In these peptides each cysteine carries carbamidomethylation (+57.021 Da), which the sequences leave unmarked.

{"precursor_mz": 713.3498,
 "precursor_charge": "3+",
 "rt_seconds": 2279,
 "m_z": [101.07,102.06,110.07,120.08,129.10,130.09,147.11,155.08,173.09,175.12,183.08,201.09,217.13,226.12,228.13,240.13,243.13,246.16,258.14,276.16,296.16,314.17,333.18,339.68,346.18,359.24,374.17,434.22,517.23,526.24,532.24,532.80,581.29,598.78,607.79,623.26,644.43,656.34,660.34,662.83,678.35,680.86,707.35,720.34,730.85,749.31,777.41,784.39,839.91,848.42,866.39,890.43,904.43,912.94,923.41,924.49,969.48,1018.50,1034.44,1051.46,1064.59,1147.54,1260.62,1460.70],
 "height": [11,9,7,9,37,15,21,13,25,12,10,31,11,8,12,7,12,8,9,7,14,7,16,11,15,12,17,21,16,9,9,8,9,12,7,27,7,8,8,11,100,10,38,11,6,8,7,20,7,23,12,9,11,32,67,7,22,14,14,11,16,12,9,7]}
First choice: EALEQKDREDFVPFTGEK 0.99
Modified residues: none; Molecular formula: C94H144N24O33; Monoisotopic mass: 2137.0328 Da; Error: -2.4 ppm; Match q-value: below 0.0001; From protein: Tropomodulin-2 (TMOD2, Q9NZR1); Location: 76-93; Protein's organism: Homo sapiens; Observed mass: 2137.028 Da; Residues whose order the peaks leave open: E1-A2, R8-D10
Marked peaks: {"y1+": 147.11, "y2+": 276.16, "y3+": 333.18, "y4+": 434.22, "y5+": 581.29, "y6+": 678.35, "y6++": 339.68, "y7+": 777.41, "y8+": 924.49, "y11++": 662.83, "y12++": 720.34, "y13++": 784.39, "y14++": 848.42, "y15++": 912.94, "y16++": 969.48, "b2+": 201.09, "b3+": 314.17, "b10++": 607.79, "b12+": 1460.70, "b12++": 730.85, "y1-H2O+": 129.10, "y1-NH3+": 130.09, "y2-H2O+": 258.14, "y6-H2O+": 660.34, "y14-NH3++": 839.91, "y15-NH3++": 904.43, "b2-H2O+": 183.08, "b3-H2O+": 296.16, "b10-H2O++": 598.78, "a1+": 102.06, "a2+": 173.09, "parent-H2O+++": 707.35, "internal-LE": 243.13, "internal-PFT": 346.18, "internal-PFTGE": 532.24, "imm. Q": 101.07, "imm. F": 120.08}

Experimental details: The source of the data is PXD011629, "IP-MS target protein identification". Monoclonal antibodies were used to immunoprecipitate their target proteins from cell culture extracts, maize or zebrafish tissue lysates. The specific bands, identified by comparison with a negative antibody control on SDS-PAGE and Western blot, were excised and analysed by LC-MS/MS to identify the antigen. Sample conditions: material: SDS-PAGE gel band of immunoprecipitate; treatment: immunoprecipitation with monoclonal antibody; extract: antibody pull-down, in-gel digest. Digestion enzyme: trypsin. How were the ions fragmented? By HCD.